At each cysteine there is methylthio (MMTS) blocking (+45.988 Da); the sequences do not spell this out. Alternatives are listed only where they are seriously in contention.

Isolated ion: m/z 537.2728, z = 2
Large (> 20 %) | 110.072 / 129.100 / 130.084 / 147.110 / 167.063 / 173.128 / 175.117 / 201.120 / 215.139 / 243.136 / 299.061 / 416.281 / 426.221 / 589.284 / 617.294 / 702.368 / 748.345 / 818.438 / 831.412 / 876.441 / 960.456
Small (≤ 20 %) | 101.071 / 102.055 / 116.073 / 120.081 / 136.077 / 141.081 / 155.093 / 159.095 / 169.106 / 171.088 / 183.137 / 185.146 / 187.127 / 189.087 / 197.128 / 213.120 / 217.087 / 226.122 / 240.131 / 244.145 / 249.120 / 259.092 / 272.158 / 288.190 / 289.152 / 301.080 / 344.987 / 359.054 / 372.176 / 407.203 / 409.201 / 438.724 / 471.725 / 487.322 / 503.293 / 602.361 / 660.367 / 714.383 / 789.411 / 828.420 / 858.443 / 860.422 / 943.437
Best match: IEEIYHNR
Chance of being right: 0.99
PTMs: none; Theoretical neutral mass: 1072.5302 Da; Share of listed intensity explained: 28%; Bonds covered: 6 of 7; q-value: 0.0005; Observed mass: 1072.531 Da; Order not shown by the fragments: H6-N7
Annotated peaks: 102.055 [imm E] | 110.072 [imm H] | 136.077 [imm Y] | 175.117 [y1] | 215.139 [a2] | 243.136 [b2] | 372.176 [b3] | 407.203 [y6-H2O++] | 426.221 [y3] | 471.725 [y7-H2O++] | 589.284 [y4] | 702.368 [y5] | 831.412 [y6] | 960.456 [y7]

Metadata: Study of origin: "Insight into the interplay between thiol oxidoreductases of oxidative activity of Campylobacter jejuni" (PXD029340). Source species: Campylobacter jejuni subsp. jejuni 81116. The sample: strain: 81116; genome: CP000814; material: cells; extract: periplasmic proteins (osmotic shock, TCA precipitation); medium: BHI with 5% fetal bovine serum; time: 16-18 h; setting: microaerobic, 37 °C. The digesting enzyme was trypsin. Acquisition instrument: Q Exactive.